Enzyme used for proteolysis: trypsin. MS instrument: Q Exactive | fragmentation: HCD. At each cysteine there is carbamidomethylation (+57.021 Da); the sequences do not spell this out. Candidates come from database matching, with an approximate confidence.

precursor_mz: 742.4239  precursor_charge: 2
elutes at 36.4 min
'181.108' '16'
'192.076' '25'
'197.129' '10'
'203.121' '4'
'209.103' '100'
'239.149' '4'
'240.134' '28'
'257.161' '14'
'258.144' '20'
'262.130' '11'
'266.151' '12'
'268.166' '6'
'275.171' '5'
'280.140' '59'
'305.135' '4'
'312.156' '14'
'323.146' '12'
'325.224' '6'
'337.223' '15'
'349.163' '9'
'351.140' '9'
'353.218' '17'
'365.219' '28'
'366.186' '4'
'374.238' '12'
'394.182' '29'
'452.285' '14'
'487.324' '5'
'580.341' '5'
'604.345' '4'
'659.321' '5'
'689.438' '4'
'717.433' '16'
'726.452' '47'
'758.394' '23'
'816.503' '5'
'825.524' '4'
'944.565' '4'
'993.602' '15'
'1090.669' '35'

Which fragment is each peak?
  209.10 b2
  280.14 b3
  726.45 y7
  1090.67 y11
  394.18 b4
  240.13 internal PAA
  365.22 internal PPAV
  758.39 b8
  258.14 y2-17
  353.22 internal PAAL
  181.11 a2
  993.60 y10
  257.16 y2-18
  452.29 internal PAALV
  374.24 y3
  323.15 internal HAN
  266.15 internal PPA
  262.13 b3-18
  197.13 internal VP
  268.17 internal PAV
  275.17 y2
  487.32 y4
  580.34 internal PAALVQ
  659.32 b7
  366.19 a4
  825.52 y8

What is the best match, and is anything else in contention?
AHANPPAVPAALVQK (almost certain)

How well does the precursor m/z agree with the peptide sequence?
The calculated m/z is 742.4226, so the error is +1.7 ppm.